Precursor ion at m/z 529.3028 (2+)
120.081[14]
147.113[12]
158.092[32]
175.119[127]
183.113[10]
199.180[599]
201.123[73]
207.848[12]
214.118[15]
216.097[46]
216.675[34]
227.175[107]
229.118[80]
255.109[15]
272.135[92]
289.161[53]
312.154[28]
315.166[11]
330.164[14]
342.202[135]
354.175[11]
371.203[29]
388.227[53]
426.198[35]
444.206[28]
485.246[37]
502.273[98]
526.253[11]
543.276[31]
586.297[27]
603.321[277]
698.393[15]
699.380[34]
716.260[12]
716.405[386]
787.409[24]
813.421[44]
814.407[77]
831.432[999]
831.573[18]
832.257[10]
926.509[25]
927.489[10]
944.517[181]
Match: IIDLTNVNR - 99%
Elemental formula: C45H80N14O15 | Matched intensity: 94% | Bond coverage: 8 of 8 | Cleavage: one end was not made by the enzyme
Matched peaks:
175.119	y1
289.161	y2
388.227	y3
502.273	y4
603.321	y5
716.405	y6
831.432	y7
944.517	y8
227.175	b2
342.202	b3
158.092	y1-NH3
272.135	y2-NH3
371.203	y3-NH3
485.246	y4-NH3
586.297	y5-NH3
698.393	y6-H2O
699.380	y6-NH3
813.421	y7-H2O
814.407	y7-NH3
926.509	y8-H2O
927.489	y8-NH3
199.180	a2
201.123	ID-CO internal
214.118	NV internal
216.097	TN internal
229.118	ID internal
312.154	DLT-H2O internal
315.166	TNV internal
330.164	DLT internal
444.206	DLTN internal

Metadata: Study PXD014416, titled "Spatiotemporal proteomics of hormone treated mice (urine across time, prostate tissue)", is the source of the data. The specimen is from Mus musculus. Conditions of this sample: material: urine; treatment: untreated (before hormone pellet); time: 0 weeks. Cleaved with trypsin. MS/MS on Q Exactive, fragmentation by HCD.